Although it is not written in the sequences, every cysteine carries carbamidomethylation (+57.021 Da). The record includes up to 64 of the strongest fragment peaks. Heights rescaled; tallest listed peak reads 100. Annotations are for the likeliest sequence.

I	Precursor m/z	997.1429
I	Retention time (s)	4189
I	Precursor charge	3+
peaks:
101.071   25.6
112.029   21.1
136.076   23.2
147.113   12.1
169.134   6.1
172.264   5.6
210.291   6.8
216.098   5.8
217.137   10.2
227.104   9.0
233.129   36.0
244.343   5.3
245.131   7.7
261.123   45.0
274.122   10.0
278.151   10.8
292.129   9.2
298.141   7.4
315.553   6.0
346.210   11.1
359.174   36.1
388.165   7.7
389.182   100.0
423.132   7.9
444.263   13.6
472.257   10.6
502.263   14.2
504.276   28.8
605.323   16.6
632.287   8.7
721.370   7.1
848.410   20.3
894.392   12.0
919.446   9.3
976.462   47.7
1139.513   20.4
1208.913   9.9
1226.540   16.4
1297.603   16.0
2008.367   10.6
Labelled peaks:
y1	147.113
y3	346.210
y5	504.276
y6	605.323
y8	848.410
y9	919.446
y10	976.462
y13	1297.603
b2	245.131
b3	359.174
b4	472.257
b5	632.287
b7	894.392
a2	217.137
a4	444.263
int PY-CO	233.129
int PY	261.123
int IC	274.122
int YQ	292.129
int NIC	388.165
int PYQ	389.182
int CFD	423.132
int IPYQ	502.263
imm(Q)	101.071
imm(Y)	136.076
Interpretation: LMNICFDPSIPYQIASYGADQTGTQAK (prob. 0.99)
PTMs: only the fixed ones | Chemical formula: C131H201N33O43S2 | Calculated monoisotopic mass: 2988.3997 Da | Explained intensity: 78% | Bonds covered: 13 of 26 | Measured neutral mass: 2988.407 Da

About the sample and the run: Experimental condition: organism: Treponema pedis; material: cell pellet. For digestion, trypsin was used. Instrument | Q Exactive.